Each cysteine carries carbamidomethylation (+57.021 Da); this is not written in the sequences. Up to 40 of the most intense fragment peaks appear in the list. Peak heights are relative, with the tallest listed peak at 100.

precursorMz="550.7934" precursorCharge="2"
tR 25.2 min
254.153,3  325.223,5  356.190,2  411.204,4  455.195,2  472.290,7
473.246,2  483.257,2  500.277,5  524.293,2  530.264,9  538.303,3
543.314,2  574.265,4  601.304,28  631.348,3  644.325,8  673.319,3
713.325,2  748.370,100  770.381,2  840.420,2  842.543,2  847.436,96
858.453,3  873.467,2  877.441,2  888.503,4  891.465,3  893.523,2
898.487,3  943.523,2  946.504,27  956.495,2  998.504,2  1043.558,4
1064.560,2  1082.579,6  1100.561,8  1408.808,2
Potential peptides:
1. GPVVFAGYYK - 99%
PTMs: none; Chemical formula: C55H77N11O13; Calculated monoisotopic mass: 1099.5702 Da; Bonds covered: 7 of 9; From protein: Long-chain-fatty-acid--CoA ligase (AM587_10008701, W2IPW8); Residues: 478-487; Protein's organism: Phytophthora nicotianae; Order not fixed by the main ion series: Y8-K10
Annotated peaks:
- y3, 473.25
- y4, 530.26
- y5, 601.30
- y6, 748.37
- y7, 847.44
- y8, 946.50
- y9, 1043.56
- b3, 254.15
- b5, 500.28
- internal AGYY, 455.20

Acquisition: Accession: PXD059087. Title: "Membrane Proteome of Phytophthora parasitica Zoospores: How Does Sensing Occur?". The sample was prepared from Phytophthora nicotianae. Sample details: material: zoospore flagella membrane fraction; time: zoospore stage; medium: V8 liquid medium, then 2% water agar for 7 days, zoospores released in water; extract: membrane-enriched (Mem-PER), SDS-PAGE gel band in-gel tryptic digest. Protease used: trypsin. Measurements were performed with timsTOF Pro as the instrument.